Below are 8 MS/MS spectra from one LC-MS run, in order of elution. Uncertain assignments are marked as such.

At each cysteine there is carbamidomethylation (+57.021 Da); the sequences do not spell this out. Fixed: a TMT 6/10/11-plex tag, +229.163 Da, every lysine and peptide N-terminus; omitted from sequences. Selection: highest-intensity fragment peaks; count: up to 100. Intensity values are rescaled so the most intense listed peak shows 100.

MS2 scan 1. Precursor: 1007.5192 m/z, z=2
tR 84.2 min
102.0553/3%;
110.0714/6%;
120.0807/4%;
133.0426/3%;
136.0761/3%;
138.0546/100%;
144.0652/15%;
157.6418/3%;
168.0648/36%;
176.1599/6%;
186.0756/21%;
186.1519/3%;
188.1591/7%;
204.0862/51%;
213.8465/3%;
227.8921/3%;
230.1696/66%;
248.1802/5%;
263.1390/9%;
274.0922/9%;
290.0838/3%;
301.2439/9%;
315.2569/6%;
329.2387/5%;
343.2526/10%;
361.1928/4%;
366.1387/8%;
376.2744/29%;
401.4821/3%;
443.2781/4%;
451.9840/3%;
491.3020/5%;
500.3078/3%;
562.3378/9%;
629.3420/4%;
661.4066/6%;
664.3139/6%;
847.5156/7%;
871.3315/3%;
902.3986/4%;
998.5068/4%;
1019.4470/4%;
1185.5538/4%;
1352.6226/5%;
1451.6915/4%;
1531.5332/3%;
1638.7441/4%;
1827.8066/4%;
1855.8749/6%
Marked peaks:
  230.1696 whole tag
  376.2744 y1+
  562.3378 y3+
  301.2439 a1+
  847.5156 y6+
  661.4066 y4+
  1352.6226 b10+
  329.2387 b1+
  491.3020 y2+
  1451.6915 b11+
  1019.4470 b7+
  443.2781 b2+
  120.0807 F immonium
  629.3420 b4+
  998.5068 prec-NH3++
  500.3078 b3+
  133.0426 C(cam) immonium
  102.0553 E immonium
Likeliest peptide: VNGECTEFSVVADK at M+1 [very strong]

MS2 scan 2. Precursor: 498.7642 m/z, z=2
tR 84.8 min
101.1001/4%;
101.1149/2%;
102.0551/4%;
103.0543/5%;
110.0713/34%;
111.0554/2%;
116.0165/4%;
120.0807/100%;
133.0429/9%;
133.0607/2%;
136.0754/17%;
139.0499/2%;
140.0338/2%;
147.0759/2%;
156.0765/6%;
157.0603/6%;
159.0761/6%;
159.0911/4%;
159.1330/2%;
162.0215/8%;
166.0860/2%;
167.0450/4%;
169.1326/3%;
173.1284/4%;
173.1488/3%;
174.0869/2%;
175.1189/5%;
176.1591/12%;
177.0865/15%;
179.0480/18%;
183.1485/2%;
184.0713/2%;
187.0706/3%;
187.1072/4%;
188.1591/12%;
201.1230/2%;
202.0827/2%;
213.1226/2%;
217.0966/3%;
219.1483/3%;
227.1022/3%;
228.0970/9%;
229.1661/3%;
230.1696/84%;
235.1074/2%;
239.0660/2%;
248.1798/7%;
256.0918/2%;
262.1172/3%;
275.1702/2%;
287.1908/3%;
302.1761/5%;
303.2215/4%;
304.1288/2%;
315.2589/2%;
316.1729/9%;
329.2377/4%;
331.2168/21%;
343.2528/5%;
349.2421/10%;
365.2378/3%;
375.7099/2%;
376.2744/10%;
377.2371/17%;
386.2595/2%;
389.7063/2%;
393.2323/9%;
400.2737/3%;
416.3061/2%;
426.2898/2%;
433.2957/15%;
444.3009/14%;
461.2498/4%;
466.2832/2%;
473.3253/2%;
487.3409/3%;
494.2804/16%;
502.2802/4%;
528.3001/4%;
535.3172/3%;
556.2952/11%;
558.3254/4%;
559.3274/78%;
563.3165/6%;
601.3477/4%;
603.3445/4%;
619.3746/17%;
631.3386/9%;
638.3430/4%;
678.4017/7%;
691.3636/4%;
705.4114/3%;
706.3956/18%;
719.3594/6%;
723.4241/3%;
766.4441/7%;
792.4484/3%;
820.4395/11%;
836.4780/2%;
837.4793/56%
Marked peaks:
  120.0807 F immonium
  230.1696 whole tag
  559.3274 b3+
  331.2168 b1+
  706.3956 b4+
  177.0865 y2+
  444.3009 b2+
  820.4395 b5+
  678.4017 a4+
  159.0761 y2-H2O+
  303.2215 a1+
  792.4484 a5+
  416.3061 a2+
  426.2898 b2-H2O+
Likeliest peptide: TLDFNSA [strong]

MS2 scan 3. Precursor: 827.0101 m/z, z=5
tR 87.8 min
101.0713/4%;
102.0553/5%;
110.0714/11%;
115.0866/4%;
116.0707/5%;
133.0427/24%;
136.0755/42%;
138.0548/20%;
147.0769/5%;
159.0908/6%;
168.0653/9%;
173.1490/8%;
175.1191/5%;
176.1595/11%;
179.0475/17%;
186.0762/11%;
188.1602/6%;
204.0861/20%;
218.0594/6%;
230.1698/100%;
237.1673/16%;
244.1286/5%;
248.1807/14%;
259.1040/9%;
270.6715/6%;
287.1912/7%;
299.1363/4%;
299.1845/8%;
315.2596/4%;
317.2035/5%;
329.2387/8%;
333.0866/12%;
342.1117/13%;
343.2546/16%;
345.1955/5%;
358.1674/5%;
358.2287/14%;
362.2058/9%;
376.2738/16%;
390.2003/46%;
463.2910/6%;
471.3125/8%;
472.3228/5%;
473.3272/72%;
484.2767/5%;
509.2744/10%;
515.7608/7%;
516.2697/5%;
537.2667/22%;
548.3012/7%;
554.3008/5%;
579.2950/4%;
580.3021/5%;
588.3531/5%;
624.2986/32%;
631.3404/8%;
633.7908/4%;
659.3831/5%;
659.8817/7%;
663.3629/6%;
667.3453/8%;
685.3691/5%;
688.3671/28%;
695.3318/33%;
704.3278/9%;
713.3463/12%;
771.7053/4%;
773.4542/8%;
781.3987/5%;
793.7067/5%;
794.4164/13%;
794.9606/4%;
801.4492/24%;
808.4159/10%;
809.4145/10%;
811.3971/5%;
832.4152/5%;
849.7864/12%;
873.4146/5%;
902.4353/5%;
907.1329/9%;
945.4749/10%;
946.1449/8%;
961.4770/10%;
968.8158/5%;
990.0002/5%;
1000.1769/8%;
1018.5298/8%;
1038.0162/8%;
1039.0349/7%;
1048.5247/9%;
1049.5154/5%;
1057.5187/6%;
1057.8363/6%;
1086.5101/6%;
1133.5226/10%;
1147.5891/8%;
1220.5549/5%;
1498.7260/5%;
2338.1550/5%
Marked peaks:
  230.1698 whole tag
  473.3272 y2+
  136.0755 Y immonium
  688.3671 b4+
  133.0427 C(cam) immonium
  801.4492 b5+
  376.2738 y1+
  237.1673 y2++
  358.2287 b1+
  849.7864 y17+++
  333.0866 int CGD
  1133.5226 b8+
  961.4770 b6+
  945.4749 y20+++
  907.1329 y19+++
  471.3125 b2+
  1038.0162 y15-H2O++
  631.3404 b3+
  773.4542 a5+
  1018.5298 y8+
  1220.5549 y27+++
  588.3531 y3+
  685.3691 int DPKD
  101.0713 Q immonium
Likeliest peptide: QLCGLCGDYN[Deamidated]GDPKDDFQKPDGSQASDPK at M+1 [moderate] or QLCGLCGDYNGDPKDDFQ[Deamidated]KPDGSQASDPK at M+1 [very weak] or QLCGLCGDYN[Deamidated]GDPKDDFQ[Deamidated]KPDGSQASDPK [very weak]
A deamidated peptide is hard to tell from a heavier isotope of the unmodified one.

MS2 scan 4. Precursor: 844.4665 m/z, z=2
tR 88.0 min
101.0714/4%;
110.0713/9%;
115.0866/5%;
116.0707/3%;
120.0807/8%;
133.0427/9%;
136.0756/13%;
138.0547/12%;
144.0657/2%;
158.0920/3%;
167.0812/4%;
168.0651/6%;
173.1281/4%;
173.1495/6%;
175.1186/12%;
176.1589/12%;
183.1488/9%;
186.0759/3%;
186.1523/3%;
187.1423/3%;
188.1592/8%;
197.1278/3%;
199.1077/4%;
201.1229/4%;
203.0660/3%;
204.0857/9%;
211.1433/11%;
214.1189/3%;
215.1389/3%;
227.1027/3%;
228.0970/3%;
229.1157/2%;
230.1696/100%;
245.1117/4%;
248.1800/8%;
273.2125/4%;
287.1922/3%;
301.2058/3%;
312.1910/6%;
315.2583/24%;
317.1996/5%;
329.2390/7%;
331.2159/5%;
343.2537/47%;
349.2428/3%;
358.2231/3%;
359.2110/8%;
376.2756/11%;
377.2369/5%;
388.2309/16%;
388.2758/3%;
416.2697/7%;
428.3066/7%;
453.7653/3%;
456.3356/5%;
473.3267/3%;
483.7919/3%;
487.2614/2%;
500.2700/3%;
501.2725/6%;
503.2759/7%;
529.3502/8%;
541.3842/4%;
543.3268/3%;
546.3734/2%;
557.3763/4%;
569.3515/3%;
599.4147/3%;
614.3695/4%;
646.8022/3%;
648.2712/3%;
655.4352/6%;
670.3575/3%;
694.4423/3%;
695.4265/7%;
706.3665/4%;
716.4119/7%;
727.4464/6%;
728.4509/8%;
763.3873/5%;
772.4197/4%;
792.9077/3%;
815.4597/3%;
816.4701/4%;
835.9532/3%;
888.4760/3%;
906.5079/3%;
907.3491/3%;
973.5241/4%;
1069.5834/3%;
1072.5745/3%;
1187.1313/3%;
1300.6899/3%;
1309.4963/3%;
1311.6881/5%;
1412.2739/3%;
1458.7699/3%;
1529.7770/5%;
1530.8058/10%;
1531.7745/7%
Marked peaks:
  230.1696 whole tag
  388.2309 y3+
  175.1186 y1+
  120.0807 F immonium
  763.3873 b6+
  377.2369 b1+
  1311.6881 y13+
  973.5241 b8+
  101.0714 Q immonium
  706.3665 b5+
  1300.6899 b11+
  158.0920 y1-NH3+
  349.2428 a1+
  1069.5834 y10+
  835.9532 prec-NH3++
  1072.5745 b9+
Likeliest peptide: FGQGSGPIVLDNVR [weak]

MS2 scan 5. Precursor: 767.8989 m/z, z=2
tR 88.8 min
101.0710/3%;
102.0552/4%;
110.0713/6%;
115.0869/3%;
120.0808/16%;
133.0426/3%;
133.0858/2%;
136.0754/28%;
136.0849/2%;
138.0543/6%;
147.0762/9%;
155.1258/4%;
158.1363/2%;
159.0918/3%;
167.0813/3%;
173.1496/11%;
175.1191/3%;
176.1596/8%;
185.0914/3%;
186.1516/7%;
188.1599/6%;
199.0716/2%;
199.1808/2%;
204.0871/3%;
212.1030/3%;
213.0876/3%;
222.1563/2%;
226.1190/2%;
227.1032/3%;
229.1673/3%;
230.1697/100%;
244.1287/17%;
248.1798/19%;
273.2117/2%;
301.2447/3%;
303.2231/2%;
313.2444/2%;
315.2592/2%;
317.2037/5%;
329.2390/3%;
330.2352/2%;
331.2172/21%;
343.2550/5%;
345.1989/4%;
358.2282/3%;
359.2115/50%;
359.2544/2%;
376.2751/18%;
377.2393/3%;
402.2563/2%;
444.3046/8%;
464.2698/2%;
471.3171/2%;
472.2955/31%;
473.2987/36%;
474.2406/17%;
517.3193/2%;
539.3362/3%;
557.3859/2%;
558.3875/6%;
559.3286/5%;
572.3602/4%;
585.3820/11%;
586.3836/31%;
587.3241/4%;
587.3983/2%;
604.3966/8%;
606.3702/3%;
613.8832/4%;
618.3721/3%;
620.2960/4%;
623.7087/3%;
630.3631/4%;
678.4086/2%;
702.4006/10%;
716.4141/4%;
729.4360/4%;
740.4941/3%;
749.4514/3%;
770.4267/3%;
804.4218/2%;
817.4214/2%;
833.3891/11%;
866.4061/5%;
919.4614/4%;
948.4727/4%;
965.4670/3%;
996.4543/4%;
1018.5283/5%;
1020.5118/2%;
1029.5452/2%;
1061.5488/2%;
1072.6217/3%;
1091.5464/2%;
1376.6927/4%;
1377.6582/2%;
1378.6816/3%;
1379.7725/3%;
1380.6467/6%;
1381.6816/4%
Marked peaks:
  230.1697 whole tag
  359.2115 b1+
  136.0754 Y immonium
  331.2172 a1+
  376.2751 y1+
  474.2406 b2+
  833.3891 b5+
  702.4006 y3+
  559.3286 a3+
  102.0552 E immonium
  587.3241 b3+
  948.4727 y5+
  996.4543 b6+
  539.3362 y2+
  359.2544 y1-NH3+
  1061.5488 y6+
  817.4214 y4+
Likeliest peptide: EDIMDYYK [very strong]

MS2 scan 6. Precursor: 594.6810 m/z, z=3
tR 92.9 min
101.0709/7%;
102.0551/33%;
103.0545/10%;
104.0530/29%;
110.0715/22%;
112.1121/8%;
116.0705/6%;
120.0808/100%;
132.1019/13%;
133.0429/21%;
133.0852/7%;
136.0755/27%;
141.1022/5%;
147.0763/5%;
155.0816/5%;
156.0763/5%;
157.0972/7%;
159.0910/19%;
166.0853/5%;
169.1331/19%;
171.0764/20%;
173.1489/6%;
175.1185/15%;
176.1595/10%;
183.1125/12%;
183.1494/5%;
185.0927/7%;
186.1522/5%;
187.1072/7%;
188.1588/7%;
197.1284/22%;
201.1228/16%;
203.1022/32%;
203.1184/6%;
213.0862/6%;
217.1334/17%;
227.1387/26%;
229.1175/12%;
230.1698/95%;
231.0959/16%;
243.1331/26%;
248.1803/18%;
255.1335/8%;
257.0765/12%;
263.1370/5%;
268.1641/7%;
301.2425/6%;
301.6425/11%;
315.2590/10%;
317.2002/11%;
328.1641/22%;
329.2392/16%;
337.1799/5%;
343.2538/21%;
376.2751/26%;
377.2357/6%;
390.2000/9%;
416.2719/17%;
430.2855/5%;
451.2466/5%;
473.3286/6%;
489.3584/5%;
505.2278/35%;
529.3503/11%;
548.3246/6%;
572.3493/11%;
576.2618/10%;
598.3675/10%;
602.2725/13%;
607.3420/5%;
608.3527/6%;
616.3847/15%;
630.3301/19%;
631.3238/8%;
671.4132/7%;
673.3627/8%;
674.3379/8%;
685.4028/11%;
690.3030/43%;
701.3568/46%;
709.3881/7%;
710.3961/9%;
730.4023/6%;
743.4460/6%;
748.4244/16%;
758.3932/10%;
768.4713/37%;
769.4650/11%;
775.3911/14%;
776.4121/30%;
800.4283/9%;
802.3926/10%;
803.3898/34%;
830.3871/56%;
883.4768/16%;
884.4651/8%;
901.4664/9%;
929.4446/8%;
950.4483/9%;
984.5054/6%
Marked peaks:
  230.1698 whole tag
  701.3568 b5+
  768.4713 y8+
  102.0551 E immonium
  630.3301 b4+
  416.2719 a2+
  883.4768 b7-H2O+
  329.2392 b1+
  175.1185 y1+
  572.3493 y6+
  901.4664 b7+
  800.4283 b6+
  671.4132 y7+
  301.2425 a1+
Likeliest peptide: VDGEAVTLPVAVGAVR [strong]

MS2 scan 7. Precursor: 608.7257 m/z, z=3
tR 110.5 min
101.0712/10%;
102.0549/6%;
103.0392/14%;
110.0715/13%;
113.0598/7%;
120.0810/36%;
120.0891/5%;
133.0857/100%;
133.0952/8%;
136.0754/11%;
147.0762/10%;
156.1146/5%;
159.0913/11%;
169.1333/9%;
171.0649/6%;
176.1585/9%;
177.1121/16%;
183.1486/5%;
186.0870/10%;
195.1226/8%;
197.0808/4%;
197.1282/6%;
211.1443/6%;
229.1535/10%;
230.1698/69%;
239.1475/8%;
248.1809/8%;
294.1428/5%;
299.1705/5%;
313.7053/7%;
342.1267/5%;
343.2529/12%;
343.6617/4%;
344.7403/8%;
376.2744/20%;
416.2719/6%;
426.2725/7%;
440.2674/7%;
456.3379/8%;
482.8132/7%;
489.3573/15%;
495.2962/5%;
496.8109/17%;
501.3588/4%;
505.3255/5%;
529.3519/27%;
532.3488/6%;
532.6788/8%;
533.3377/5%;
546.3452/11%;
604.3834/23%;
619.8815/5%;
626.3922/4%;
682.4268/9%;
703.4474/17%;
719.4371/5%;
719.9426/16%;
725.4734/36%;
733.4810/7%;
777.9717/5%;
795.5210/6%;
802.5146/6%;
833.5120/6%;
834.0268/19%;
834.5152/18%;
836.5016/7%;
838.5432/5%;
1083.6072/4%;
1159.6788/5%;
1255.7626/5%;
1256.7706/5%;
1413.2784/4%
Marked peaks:
  230.1698 whole tag
  120.0810 F immonium
  496.8109 b4++
  546.3452 b5++
  136.0754 Y immonium
  229.1535 y2+
  440.2674 b3++
  733.4810 y4+
  102.0549 E immonium
  211.1443 y2-H2O+
  619.8815 b6++
Likeliest peptide: EKYLVFKPL [weak]

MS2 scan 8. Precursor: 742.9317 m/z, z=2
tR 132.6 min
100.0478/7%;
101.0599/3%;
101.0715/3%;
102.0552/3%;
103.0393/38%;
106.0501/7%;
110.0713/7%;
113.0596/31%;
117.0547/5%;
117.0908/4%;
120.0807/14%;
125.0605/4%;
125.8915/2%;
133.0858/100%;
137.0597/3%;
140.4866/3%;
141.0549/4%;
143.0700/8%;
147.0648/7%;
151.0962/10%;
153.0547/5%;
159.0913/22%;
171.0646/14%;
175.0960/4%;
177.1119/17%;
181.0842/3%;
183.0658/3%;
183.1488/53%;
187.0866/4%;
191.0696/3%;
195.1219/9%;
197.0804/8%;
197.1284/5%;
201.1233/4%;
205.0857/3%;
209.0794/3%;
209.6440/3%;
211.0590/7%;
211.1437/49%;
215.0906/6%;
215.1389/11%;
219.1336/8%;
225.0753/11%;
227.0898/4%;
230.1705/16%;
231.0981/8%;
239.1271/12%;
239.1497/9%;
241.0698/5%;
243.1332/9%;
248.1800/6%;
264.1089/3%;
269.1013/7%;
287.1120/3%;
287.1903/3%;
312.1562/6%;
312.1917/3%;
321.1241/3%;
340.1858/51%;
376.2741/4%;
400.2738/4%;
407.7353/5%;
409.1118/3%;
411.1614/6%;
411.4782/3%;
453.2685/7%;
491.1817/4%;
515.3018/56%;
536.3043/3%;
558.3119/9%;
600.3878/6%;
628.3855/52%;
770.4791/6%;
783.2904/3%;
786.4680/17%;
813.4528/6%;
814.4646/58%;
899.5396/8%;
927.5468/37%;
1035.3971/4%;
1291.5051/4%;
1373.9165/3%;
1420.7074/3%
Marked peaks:
  814.4646 b5+
  515.3018 b3+
  628.3855 b4+
  340.1858 int PLE
  927.5468 b6+
  159.0913 W immonium
  786.4680 a5+
  230.1705 whole tag
  558.3119 y5+
  219.1336 y2+
  106.0501 y1+
  453.2685 int IPLE
  600.3878 a4+
  400.2738 b2+
  201.1233 y2-H2O+
  287.1903 b1+
  102.0552 E immonium
Likeliest peptide: GIDIWIPLELS [very strong]

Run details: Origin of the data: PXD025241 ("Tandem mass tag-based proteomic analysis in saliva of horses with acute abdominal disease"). Sample: Equus caballus. Sample details: material: saliva; mixed conditions: acute abdominal disease and healthy horses with pooled internal standard. Enzyme: trypsin. Recorded on Q Exactive Plus.